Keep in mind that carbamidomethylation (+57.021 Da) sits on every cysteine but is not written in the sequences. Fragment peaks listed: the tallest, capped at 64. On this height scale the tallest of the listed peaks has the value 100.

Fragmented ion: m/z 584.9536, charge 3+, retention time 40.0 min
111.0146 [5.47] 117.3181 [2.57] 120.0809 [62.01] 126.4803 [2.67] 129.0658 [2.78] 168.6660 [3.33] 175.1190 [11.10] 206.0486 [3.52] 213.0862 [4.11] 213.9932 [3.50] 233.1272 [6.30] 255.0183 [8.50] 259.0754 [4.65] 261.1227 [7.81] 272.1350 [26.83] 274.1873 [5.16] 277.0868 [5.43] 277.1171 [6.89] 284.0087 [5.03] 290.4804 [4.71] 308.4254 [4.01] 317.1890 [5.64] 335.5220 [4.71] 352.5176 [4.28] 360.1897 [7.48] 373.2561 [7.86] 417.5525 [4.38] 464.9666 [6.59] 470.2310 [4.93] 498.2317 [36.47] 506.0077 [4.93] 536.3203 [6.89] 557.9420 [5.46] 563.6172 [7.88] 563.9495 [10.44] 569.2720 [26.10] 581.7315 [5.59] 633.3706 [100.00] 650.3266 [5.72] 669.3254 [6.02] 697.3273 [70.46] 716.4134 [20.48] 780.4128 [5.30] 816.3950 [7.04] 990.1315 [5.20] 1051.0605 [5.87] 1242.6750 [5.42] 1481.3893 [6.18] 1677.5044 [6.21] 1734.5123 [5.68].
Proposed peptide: RDPEAQFEM(ox)PYVVR
Probability correct: 90%
Molecular formula: C77H117N21O24S; Calculated monoisotopic mass: 1751.8301 Da; Mass error: +5.1 ppm; Bond coverage: 10 of 13; Source protein: Protein arginine N-methyltransferase 5 (PRMT5, O14744)
Peak annotations: 633.3706 y5, 697.3273 b6, 120.0809 imm(F), 498.2317 b4, 272.1350 b2, 569.2720 b5, 716.4134 y6-CH4SO, 175.1190 y1, 563.9495 p-CH4SO+++ isotope, 563.6172 p-CH4SO+++, 373.2561 y3, 261.1227 int PY, 360.1897 int PYV, 277.1171 int FE, 536.3203 y4, 233.1272 int PY-CO, 317.1890 y5++, 277.0868 int EM(ox), 780.4128 y6, 274.1873 y2, 259.0754 int EM(ox)-H2O, 213.0862 int DP

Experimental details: Material from Homo sapiens was analysed. Which fragmentation method? HCD.